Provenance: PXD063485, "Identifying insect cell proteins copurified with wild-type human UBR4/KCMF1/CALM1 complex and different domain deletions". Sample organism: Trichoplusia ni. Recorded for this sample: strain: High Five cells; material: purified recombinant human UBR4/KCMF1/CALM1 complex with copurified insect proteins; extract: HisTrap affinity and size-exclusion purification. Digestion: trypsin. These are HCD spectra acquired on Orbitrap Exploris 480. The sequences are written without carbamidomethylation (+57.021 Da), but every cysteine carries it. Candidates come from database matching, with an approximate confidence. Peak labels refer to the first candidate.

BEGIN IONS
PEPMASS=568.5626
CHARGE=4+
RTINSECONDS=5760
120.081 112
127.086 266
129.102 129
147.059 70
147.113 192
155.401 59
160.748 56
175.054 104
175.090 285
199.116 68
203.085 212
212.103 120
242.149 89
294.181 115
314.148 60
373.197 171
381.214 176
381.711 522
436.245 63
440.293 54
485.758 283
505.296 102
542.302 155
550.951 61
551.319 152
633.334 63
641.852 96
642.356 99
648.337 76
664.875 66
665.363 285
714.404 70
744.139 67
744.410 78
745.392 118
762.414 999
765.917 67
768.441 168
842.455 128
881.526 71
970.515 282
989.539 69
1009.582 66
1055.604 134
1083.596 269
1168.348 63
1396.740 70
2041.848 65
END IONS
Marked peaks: 120.08 is immonium F, 129.10 is y_1-H2O, 147.11 is y_1, 175.09 is a_2, 203.09 is b_2, 212.10 is internal PN, 242.15 is internal LQ, 294.18 is y_2, 314.15 is internal QAGG, 373.20 is y_7-NH3++, 381.21 is y_3, 381.71 is y_7++, 485.76 is b_8++, 542.30 is b_9++, 551.32 is y_5, 633.33 is b_11-NH3++, 641.85 is b_11++, 642.36 is y_13-H2O++, 648.34 is y_6-NH3, 665.36 is y_6, 714.40 is b_6, 744.41 is y_7-H2O, 745.39 is y_7-NH3, 762.41 is y_7, 842.46 is b_7, 970.52 is b_8, 989.54 is y_10, 1055.60 is a_9, 1083.60 is b_9, 1396.74 is b_13
Candidate: AMLERLQQIQAGGLPNGLSFK
Certainty: secure
Modifications: none
Chemical formula: C100H167N29O29S
Bond coverage: 13 of 20
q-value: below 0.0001
From protein: Uncharacterized protein LOC113501910 isoform X1 (LOC113501910, A0A7E5WED3)
Location: 491-511
Neutral mass: 2270.221 Da
Order not fixed by the main ion series: A1-M2, L3-L6, Q10-A11, G17-L18